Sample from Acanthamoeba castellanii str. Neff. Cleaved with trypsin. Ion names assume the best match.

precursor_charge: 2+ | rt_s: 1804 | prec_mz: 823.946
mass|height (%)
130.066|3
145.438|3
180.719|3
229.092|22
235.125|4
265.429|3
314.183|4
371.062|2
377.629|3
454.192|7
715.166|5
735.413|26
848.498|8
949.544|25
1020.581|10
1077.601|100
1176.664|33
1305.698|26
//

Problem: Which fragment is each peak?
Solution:
ion	m/z
y7	735.413
y8	848.498
y9	949.544
y10	1020.581
y11	1077.601
y12	1176.664
b3	229.092
b5-NH3	454.192

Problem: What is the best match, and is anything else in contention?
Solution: GGNIEVGATLGAGYIVR
Confidence in the match: 99%

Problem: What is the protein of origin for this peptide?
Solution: Carbohydrate binding domain cbm49 protein (ACA1_245650, L8GK98), residues 248 to 264.

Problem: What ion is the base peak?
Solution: mz=1077.601; ion=y11; description=the last 11 residues (GATLGAGYIVR), charge 1+

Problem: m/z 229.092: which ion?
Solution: m/z 229.092 is identified as b3, representing the first 3 residues (GGN), charge 1+.